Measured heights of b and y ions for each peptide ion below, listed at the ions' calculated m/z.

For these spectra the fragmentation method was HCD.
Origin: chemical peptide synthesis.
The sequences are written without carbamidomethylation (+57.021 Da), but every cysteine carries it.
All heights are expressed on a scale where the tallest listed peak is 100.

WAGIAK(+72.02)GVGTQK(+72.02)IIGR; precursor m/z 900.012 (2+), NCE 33
175.119 11 = y1
232.140 17 = y2
258.124 22 = b2
315.145 42 = b3
345.224 14 = y3
428.229 4 = b4
458.309 8 = y4
499.266 5 = b5
650.883 2 = y11++
658.425 6 = y5
699.382 5 = b6
786.483 4 = y6
887.531 8 = y7
944.552 58 = y8
1043.621 18 = y9
1100.642 100 = y10
1300.758 39 = y11
1371.795 59 = y12
1484.880 4 = y13
1541.901 13 = y14
1612.938 4 = y15

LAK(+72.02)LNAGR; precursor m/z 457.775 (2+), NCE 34
175.119 79 = y1
185.128 26 = b2
232.140 13 = y2
303.178 13 = y3
365.714 8 = y6++
385.245 25 = b3
417.220 56 = y4
530.305 100 = y5
730.421 64 = y6
801.458 50 = y7

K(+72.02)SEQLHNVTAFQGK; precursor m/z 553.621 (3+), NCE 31
147.113 100 = y1
204.134 20 = y2
273.132 3 = b4++
288.155 29 = b2
332.193 13 = y3
398.203 21 = b6++
417.198 11 = b3
455.225 39 = b7++
479.261 25 = y4
501.262 32 = y9++
545.257 18 = b4
550.298 16 = y5
555.283 3 = b9++
557.804 7 = y10++
621.833 3 = y11++
651.346 47 = y6
686.354 3 = y12++
729.870 72 = y13++
750.414 18 = y7
756.876 1 = b13++
795.400 3 = b6
864.457 31 = y8
909.442 6 = b7
1001.516 7 = y9
1114.600 3 = y10
1180.596 1 = b10
1242.659 3 = y11

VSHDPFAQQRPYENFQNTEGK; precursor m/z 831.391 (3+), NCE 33
147.113 12 = y1
187.108 3 = b2
204.134 31 = y2
324.167 12 = b3
333.177 8 = y3
434.225 10 = y4
439.194 38 = b4
548.267 10 = y5
676.326 5 = y6
754.352 5 = b7
778.368 2 = b13++
823.394 3 = y7
835.390 4 = b14++
869.911 4 = y14++
905.429 8 = y15++
908.924 4 = b15++
937.437 3 = y8
978.964 6 = y16++
1010.469 6 = b9
1027.490 100 = y17++
1029.974 3 = b17++
1080.498 2 = b18++
1085.003 26 = y18++
1153.533 3 = y19++
1326.596 8 = y11

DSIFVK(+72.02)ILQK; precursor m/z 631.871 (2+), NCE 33
147.113 30 = y1
203.066 23 = b2
275.171 23 = y2
316.150 38 = b3
388.255 43 = y3
463.219 15 = b4
501.340 35 = y4
562.287 6 = b5
701.456 85 = y5
800.524 77 = y6
947.592 100 = y7
1060.677 5 = y8

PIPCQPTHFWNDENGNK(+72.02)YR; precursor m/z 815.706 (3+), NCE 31
175.119 100 = y1
211.144 49 = b2
338.182 17 = y2
538.298 2 = y3
652.341 23 = y4
684.302 17 = y10++
709.363 24 = y5
757.837 3 = y11++
794.387 8 = b7
823.406 16 = y6
925.416 33 = y14++
954.410 24 = b16++
989.446 25 = y15++
1067.475 9 = y8
1181.518 39 = y9
1264.593 8 = b10
1367.597 30 = y10
1514.666 25 = y11
1849.825 9 = y14

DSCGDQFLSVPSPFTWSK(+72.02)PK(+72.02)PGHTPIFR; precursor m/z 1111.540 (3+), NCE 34
175.119 16 = y1
203.066 2 = b2
218.139 3 = y3++
322.187 6 = y2
420.118 5 = b4
532.324 25 = y4
611.341 7 = y10++
633.372 12 = y5
770.431 4 = y6
827.452 3 = y7
924.505 60 = y8
1020.539 12 = y16++
1112.581 36 = y18++
1124.621 5 = y9
1162.115 8 = y19++
1221.674 100 = y10
1421.790 13 = y11
1508.822 27 = y12
1694.901 10 = y13
1795.949 4 = y14

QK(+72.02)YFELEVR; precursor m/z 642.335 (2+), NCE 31
175.119 47 = y1
274.187 41 = y2
329.182 17 = b2
384.682 2 = b5++
403.230 20 = y3
441.224 7 = b6++
492.245 8 = b3
516.314 37 = y4
555.279 3 = b8++
578.306 7 = y8++
639.314 4 = b4
645.357 30 = y5
768.356 1 = b5
792.425 58 = y6
881.440 5 = b6
955.488 100 = y7
1109.551 2 = b8
1155.604 3 = y8

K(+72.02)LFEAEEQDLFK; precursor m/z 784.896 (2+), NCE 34
147.113 23 = y1
294.181 23 = y2
314.207 69 = b2
390.200 5 = y6++
407.265 18 = y3
461.276 57 = b3
522.292 24 = y4
650.351 19 = y5
779.393 31 = y6
908.436 25 = y7
979.473 53 = y8
1108.516 48 = y9
1255.584 100 = y10
1368.668 18 = y11

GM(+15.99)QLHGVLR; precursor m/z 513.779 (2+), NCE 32
175.119 66 = y1
205.064 34 = b2
288.203 10 = y2
291.180 24 = y5++
333.123 45 = b3
347.722 10 = y6++
387.271 3 = y3
411.751 12 = y7++
444.293 73 = y4
446.207 6 = b4
485.269 10 = y8++
581.352 100 = y5
583.266 3 = b5
640.287 3 = b6
694.436 65 = y6
739.356 6 = b7
822.494 39 = y7
852.440 6 = b8

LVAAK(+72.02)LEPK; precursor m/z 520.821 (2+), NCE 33
147.113 5 = y1
213.160 32 = b2
244.166 36 = y2
284.197 5 = b3
343.708 3 = y5++
355.234 1 = b4
373.208 5 = y3
379.226 3 = y6++
414.745 3 = y7++
486.292 12 = y4
555.350 2 = b5
686.408 14 = y5
757.445 20 = y6
828.483 100 = y7
927.551 12 = y8

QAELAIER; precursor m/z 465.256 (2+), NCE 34
175.119 83 = y1
200.103 51 = b2
329.146 100 = b3
442.230 46 = b4
513.267 44 = b5

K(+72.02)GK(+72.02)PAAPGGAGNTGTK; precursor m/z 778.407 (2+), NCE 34
147.113 7 = y1
248.160 4 = y2
258.145 8 = b2
406.230 3 = y4
458.261 100 = b3
549.781 5 = y13++
577.294 8 = y6
626.351 4 = b5
697.388 6 = b6
762.374 7 = y9
859.427 81 = y10
930.464 16 = y11
1001.501 4 = y12
1098.554 74 = y13